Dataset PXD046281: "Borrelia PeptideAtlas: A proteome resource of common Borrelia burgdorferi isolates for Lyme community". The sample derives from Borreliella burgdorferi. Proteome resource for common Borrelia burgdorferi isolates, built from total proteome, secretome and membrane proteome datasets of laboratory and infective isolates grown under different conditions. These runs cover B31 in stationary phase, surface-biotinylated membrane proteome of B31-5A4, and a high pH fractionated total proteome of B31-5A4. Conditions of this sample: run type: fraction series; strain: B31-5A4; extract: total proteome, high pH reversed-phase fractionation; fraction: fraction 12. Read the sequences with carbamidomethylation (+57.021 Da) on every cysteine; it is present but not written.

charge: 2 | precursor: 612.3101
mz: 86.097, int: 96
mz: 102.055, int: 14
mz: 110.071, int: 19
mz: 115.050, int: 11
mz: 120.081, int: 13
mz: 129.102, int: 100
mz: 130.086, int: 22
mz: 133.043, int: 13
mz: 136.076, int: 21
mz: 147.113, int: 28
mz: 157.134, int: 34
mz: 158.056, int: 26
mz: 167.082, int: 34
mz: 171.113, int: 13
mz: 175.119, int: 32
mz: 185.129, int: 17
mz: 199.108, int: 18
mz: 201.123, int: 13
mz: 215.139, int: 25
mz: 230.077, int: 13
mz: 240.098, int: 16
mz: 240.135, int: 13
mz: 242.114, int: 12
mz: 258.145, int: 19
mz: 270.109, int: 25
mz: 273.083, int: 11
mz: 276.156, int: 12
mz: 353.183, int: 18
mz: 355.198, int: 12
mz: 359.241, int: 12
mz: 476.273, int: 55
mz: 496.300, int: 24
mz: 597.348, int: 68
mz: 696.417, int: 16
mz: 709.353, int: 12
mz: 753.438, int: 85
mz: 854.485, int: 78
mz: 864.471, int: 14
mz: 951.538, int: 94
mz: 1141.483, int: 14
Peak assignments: 175.119 y1, 359.241 y3, 496.300 y4, 597.348 y5, 696.417 y6, 753.438 y7, 854.485 y8, 951.538 y9, 476.273 y9 2+, 157.134 internal AI-CO, 171.113 internal PT-CO, 185.129 internal AI, 199.108 internal PT, 201.123 internal VT, 240.135 internal TGV-H2O, 258.145 internal TGV, 355.198 internal PTGV, 86.097 L/I immonium, 110.071 H immonium
Proposed sequence: (ac)-NDPTGVTHAIR picked at isotope +1
P(correct): 0.55
Other candidates: (ac)-N(deam)DPTGVTHAIR (0.35)
Deamidation and a 13C precursor both add about 1 Da.
Precursor neutral mass: 1222.606 Da (M+1 peak)